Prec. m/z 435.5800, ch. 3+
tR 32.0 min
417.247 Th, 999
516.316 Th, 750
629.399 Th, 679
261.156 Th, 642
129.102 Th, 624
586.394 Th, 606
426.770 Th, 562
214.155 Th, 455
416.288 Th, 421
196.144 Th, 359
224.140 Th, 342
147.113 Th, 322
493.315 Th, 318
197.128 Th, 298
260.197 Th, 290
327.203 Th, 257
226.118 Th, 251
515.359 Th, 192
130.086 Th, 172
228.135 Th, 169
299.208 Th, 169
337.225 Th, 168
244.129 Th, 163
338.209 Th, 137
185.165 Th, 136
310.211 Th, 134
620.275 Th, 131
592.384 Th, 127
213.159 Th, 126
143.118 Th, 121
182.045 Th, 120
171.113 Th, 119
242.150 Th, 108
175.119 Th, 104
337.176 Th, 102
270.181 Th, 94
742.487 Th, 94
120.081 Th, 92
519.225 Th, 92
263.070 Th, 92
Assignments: y_1-H2O (129.102); y_1-NH3 (130.086); y_1 (147.113); int AVG (228.135); y_2 (260.197); b_2 (263.070); int VAV (270.181); int VAVG (327.203); y_4 (416.288); y_5 (515.359); b_4 (519.225); y_6 (586.394); b_5 (620.275)
Interpretation: DM(+15.99)KQTVAVGVIK
Assignment confidence: 0.99
PTMs: oxidation on M2
Precursor error: +0.9 ppm
Matched intensity: 31%
Cleavages seen: 8 of 11
Organism: Toxoplasma gondii
Observed mass: 1303.718 Da
Order not shown by the fragments: D1-M2, K3-Q4, G9-V10

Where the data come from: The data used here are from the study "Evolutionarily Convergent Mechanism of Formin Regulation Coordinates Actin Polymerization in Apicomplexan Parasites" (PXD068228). The sample is from Toxoplasma gondii ME49. The sample: strain: ME49; extract: in-gel tryptic digest. Digestion: trypsin. The instrument was Orbitrap Eclipse.